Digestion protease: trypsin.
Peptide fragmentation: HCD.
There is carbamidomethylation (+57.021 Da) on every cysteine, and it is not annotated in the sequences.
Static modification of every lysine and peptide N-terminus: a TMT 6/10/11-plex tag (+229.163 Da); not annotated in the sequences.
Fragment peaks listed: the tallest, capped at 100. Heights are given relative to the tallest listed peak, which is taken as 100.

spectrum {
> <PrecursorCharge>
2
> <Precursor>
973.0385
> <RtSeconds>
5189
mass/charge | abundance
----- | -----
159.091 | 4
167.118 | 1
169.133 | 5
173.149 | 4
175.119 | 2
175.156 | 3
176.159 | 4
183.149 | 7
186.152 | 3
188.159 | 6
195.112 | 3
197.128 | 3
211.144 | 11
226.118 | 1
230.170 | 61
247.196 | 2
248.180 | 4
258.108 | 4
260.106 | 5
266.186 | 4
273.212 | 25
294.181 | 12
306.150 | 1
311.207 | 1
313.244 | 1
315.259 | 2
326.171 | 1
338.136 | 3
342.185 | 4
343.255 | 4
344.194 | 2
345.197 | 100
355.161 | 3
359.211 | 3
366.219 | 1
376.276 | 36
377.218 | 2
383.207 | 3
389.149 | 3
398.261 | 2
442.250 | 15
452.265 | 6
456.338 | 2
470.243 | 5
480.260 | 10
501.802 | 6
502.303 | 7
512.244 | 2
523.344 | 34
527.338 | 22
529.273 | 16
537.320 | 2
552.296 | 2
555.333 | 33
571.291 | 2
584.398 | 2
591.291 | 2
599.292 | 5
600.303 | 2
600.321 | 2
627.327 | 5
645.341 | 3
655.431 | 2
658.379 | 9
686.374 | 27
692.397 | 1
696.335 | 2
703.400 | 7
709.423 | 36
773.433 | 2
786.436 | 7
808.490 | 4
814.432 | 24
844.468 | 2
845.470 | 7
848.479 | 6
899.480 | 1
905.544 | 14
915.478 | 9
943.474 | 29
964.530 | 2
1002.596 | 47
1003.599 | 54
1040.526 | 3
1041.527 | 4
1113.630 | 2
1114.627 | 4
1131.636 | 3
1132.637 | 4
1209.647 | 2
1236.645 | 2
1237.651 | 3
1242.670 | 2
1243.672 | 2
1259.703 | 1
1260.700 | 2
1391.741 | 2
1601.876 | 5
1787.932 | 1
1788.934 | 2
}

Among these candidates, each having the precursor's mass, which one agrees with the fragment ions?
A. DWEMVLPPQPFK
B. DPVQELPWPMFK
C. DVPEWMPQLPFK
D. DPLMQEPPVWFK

D (DPLMQEPPVWFK). Looking at matched b and y ions, we get 3 for A, 4 for B, 3 for C and 17 for D.

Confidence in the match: 99%
Peak identities: 345.197 b1 | 230.170 intact tag | 1003.599 y6 isotope | 1002.596 y6 | 376.276 y1 | 709.423 y3 | 523.344 y2 | 555.333 b3 | 943.474 b6 | 686.374 b4 | 814.432 b5 | 527.338 a3 | 442.250 b2 | 905.544 y5 | 294.181 internal PPV | 211.144 internal PL | 480.260 internal PPVW | 658.379 a4 | 915.478 a6 | 786.436 a5 | 183.149 internal PL-CO | 502.303 y6²⁺ isotope | 501.802 y6²⁺ | 470.243 internal PLMQ | 169.133 internal PV-CO | 260.106 internal MQ | 627.327 internal PPVWF | 808.490 y4 | 342.185 internal PLM | 159.091 imm W | 1041.527 b7 isotope | 258.108 internal QE | 1237.651 b9 isotope | 1040.526 b7 | 389.149 internal MQE | 355.161 internal QEP | 197.128 internal PV | 1131.636 y7 | 383.207 internal PVW | 195.112 internal PP | 1113.630 y7-H2O | 1236.645 b9 | 1243.672 y8-NH3 isotope | 1260.700 y8 isotope | 964.530 prec-NH3²⁺ | 1242.670 y8-NH3 | 537.320 b3-H2O | 696.335 internal PLMQEP | 167.118 internal PP-CO | 692.397 y3-NH3 | 1259.703 y8